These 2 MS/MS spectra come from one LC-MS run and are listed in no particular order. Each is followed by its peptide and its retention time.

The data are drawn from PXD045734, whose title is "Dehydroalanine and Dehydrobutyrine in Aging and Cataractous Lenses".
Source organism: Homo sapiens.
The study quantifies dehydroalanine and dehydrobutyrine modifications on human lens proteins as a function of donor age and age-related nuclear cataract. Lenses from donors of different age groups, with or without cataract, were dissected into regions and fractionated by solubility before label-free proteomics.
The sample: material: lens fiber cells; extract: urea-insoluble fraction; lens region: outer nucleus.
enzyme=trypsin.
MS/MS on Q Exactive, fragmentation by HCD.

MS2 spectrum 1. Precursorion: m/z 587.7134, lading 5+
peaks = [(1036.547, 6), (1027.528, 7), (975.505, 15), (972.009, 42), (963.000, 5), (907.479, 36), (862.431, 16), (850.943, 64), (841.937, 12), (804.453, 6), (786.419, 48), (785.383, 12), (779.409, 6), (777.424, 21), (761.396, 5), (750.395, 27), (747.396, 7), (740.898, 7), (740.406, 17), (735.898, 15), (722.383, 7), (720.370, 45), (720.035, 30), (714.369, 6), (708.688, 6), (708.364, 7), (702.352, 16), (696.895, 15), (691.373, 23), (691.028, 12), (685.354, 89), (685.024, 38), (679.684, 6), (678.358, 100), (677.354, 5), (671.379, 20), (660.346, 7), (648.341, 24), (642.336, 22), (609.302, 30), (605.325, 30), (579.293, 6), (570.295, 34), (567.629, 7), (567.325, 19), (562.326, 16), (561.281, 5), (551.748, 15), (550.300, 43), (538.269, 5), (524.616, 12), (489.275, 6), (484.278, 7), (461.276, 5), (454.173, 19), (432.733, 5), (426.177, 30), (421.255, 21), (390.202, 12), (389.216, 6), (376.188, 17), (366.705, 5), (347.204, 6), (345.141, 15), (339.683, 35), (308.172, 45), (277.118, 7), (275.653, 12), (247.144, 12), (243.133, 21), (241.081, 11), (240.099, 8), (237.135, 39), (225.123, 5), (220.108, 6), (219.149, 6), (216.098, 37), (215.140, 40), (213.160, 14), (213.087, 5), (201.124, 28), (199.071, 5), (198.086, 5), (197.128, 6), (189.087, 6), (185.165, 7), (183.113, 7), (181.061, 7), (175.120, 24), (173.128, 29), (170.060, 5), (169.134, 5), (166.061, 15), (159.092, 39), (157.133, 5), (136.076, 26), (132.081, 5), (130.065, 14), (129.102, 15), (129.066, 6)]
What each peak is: 175.120 y1 | 347.204 y3 | 562.326 y5 | 691.373 y6 | 804.453 y7 | 671.379 y11 2+ | 735.898 y12 2+ | 786.419 y13 2+ | 524.616 y13 3+ | 850.943 y14 2+ | 567.629 y14 3+ | 907.479 y15 2+ | 605.325 y15 3+ | 972.009 y16 2+ | 648.341 y16 3+ | 691.028 y17 3+ | 720.035 y18 3+ | 237.135 b2 | 308.172 b3 | 421.255 b4 | 550.300 b5 | 275.653 b5 2+ | 678.358 b6 | 339.683 b6 2+ | 777.424 b7 | 389.216 b7 2+ | 432.733 b8 2+ | 561.281 b10 2+ | 841.937 y14-H2O 2+ | 963.000 y16-H2O 2+ | 1027.528 y17-NH3 2+ | 660.346 b6-H2O | 198.086 internal SQ-H2O | 215.140 internal LE-CO | 216.098 internal SQ | 225.123 internal LE-H2O | 243.133 internal LE | 345.141 internal SQE | 720.370 y18 3+ isotope
Match: VHALEQVSQELETQ[+0.9840]LRMHLESKATR (secure)
RT: 57.4 min

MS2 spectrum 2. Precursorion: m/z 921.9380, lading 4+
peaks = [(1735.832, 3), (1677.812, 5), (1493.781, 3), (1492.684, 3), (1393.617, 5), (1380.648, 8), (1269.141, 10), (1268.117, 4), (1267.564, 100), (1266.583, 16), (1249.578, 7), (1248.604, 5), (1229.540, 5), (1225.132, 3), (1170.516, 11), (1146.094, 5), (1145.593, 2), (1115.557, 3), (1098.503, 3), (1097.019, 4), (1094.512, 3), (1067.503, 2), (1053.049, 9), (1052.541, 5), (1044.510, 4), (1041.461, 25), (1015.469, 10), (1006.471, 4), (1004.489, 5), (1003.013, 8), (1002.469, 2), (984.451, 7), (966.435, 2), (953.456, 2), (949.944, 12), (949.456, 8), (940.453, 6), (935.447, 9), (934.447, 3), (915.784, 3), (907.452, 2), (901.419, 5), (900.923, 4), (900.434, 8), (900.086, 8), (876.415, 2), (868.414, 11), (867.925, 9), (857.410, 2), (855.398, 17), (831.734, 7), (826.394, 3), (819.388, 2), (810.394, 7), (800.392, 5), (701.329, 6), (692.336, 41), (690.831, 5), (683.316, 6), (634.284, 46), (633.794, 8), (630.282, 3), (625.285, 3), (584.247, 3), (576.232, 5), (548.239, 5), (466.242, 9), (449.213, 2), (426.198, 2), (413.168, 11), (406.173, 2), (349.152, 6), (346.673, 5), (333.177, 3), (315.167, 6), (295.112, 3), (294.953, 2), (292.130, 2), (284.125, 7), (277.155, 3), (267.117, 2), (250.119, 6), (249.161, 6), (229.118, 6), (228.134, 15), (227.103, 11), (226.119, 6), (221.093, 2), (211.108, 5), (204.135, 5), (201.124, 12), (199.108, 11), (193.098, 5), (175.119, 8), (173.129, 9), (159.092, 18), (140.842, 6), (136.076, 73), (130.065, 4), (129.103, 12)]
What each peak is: 175.119 y1 | 466.242 y3 | 692.336 y5 | 346.673 y5 2+ | 855.398 y6 | 984.451 y7 | 1041.461 y8 | 1170.516 y9 | 1267.564 y10 | 634.284 y10 2+ | 1380.648 y11 | 690.831 y11 2+ | 1492.684 y24 2+ | 229.118 b2 | 630.282 b6 | 701.329 b7 | 800.392 b8 | 1248.604 b11 | 1677.812 b15 | 867.925 b16 2+ | 949.456 b17 2+ | 449.213 y3-NH3 | 966.435 y7-H2O | 625.285 y10-H2O 2+ | 211.108 b2-H2O | 426.198 b5-H2O | 683.316 b7-H2O | 940.453 b17-H2O 2+ | 1006.471 b18-NH3 2+ | 1249.578 b22-NH3 2+ | 201.124 a2 | 193.098 internal GY-CO | 199.108 internal PQ[+0.9840]-CO | 221.093 internal GY | 227.103 internal PQ[+0.9840] | 249.161 internal YI-CO | 267.117 internal YM-CO | 277.155 internal YI | 284.125 internal PQ[+0.9840]G | 292.130 internal YQ | 295.112 internal YM | 413.168 internal PQ[+0.9840]GE | 576.232 internal PQ[+0.9840]GEY | 136.076 Y immonium | 159.092 W immonium
Match: VEGGTWAVYERPNFAGYMYILPQ[+0.9840]GEYPEYQR (secure)
RT: 59.5 min